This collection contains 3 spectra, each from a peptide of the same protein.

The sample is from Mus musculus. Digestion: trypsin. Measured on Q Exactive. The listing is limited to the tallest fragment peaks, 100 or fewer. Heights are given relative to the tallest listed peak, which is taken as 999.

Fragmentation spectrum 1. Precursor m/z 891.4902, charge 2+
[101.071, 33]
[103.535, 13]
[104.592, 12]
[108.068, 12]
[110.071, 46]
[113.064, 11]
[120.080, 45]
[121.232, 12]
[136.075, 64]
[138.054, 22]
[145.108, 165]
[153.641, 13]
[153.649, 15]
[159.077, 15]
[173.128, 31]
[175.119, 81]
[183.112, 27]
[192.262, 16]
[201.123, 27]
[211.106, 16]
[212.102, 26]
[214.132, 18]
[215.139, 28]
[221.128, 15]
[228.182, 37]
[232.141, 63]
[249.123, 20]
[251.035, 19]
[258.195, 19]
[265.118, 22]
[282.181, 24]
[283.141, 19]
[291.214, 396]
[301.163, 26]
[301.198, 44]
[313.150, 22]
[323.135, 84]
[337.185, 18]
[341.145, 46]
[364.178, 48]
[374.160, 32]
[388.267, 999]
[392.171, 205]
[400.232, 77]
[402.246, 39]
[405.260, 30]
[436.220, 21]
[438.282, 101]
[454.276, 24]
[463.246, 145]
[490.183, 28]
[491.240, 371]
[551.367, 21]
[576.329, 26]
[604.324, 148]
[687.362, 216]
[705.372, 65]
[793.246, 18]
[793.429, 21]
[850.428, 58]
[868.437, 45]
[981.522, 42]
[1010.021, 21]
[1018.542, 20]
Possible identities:
1. [iTRAQ4plex]-SC[Carbamidomethyl]VITYLAQVDPK[iTRAQ4plex] (prob. 99%)
Peak labels: 101.071 -> imm(Q), 136.075 -> imm(Y), 145.108 -> tag ion, 215.139 -> internal IT, 232.141 -> b1, 265.118 -> internal TY, 291.214 -> y1, 364.178 -> a2, 374.160 -> b2-H2O, 388.267 -> y2, 392.171 -> b2, 463.246 -> a3, 491.240 -> b3, 576.329 -> a4, 604.324 -> b4, 687.362 -> b5-H2O, 705.372 -> b5, 850.428 -> b6-H2O, 868.437 -> b6, 981.522 -> b7

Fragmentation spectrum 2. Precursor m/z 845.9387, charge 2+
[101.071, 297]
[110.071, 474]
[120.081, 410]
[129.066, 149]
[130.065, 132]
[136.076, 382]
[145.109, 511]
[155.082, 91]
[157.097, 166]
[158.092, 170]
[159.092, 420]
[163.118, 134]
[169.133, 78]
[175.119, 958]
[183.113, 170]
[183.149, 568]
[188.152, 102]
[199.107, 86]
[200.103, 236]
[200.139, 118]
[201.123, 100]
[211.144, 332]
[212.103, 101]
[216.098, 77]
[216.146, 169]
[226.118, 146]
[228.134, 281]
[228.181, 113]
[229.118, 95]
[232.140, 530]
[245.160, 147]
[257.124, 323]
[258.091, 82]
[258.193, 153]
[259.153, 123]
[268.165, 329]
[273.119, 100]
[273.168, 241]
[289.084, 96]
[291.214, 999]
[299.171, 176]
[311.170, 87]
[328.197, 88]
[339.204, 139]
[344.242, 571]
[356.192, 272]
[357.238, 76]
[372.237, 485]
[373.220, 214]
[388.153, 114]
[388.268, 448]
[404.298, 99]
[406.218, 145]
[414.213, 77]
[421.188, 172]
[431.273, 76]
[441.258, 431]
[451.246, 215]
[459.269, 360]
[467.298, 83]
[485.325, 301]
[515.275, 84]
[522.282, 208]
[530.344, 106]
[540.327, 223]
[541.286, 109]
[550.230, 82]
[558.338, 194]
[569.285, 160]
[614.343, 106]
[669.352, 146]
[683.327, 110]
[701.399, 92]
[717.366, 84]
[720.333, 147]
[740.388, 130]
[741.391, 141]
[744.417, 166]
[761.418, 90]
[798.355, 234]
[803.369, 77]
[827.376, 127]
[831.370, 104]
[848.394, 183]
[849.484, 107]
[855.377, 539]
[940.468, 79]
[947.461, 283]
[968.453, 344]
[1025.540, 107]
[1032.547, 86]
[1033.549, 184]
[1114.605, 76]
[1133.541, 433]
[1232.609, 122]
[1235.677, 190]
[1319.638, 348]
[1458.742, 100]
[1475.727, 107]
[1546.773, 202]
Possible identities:
1. [iTRAQ4plex]-AGVSVWVQAVEMDR (prob. 99%)
Peak labels: 101.071 -> imm(Q), 145.109 -> tag ion, 158.092 -> y1-NH3, 159.092 -> imm(W), 175.119 -> y1, 188.152 -> a1, 216.146 -> b1, 273.119 -> y2-NH3, 273.168 -> b2, 299.171 -> internal VQA, 344.242 -> a3, 372.237 -> b3, 414.213 -> internal WVQ, 421.188 -> y3, 431.273 -> a4, 441.258 -> b4-H2O, 459.269 -> b4, 530.344 -> a5, 540.327 -> b5-H2O, 550.230 -> y4, 558.338 -> b5, 720.333 -> y6, 744.417 -> b6, 831.370 -> y7-NH3, 848.394 -> y7, 947.461 -> y8, 1133.541 -> y9, 1232.609 -> y10, 1319.638 -> y11, 1475.727 -> y13

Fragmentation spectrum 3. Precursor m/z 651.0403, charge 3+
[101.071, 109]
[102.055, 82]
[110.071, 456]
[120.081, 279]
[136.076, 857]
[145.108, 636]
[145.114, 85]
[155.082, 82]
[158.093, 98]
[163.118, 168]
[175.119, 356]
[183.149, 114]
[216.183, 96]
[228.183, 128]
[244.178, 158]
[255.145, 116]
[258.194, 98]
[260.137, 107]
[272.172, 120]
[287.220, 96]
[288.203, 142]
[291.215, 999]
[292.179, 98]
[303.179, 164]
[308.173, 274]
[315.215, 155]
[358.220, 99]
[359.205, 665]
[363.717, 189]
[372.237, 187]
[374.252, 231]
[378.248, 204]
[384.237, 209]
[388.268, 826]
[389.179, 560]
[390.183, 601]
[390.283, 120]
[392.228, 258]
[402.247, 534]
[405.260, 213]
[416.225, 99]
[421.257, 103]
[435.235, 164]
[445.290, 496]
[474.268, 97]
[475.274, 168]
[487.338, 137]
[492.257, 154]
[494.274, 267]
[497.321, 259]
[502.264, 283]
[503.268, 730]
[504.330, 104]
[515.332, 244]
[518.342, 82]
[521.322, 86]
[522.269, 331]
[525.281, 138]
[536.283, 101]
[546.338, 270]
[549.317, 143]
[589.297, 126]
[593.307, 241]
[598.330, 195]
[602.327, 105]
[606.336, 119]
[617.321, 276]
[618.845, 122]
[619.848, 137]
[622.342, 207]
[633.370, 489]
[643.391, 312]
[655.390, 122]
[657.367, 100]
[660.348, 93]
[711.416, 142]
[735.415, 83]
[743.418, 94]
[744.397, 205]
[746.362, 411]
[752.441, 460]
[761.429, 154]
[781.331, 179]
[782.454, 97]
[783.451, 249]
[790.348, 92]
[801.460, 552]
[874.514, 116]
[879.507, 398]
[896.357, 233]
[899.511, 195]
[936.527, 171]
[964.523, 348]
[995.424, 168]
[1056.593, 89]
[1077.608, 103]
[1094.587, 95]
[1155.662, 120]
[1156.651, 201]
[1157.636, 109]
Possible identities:
1. [iTRAQ4plex]-AVSIQTGYLIQSTGPK[iTRAQ4plex] (prob. 99%)
Peak labels: 101.071 -> imm(Q), 136.076 -> imm(Y), 145.108 -> tag ion, 287.220 -> a2, 291.215 -> y1, 315.215 -> b2, 374.252 -> a3, 384.237 -> b3-H2O, 388.268 -> y2, 402.247 -> b3, 445.290 -> y3, 487.338 -> a4, 497.321 -> b4-H2O, 515.332 -> b4, 546.338 -> y4, 633.370 -> y5, 643.391 -> b5, 743.418 -> y6-H2O, 744.397 -> y6-NH3, 761.429 -> y6, 783.451 -> b7-H2O, 801.460 -> b7, 874.514 -> y7, 936.527 -> a8, 964.523 -> b8, 1077.608 -> b9

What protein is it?
START domain-containing protein 10 (Stard10, Q9JMD3).

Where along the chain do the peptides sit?
AGVSVWVQAVEMDR (50-63), AVSIQTGYLIQSTGPK (164-179), SCVITYLAQVDPK (180-192).

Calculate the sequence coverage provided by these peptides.
Coverage 15% (43/291 residues).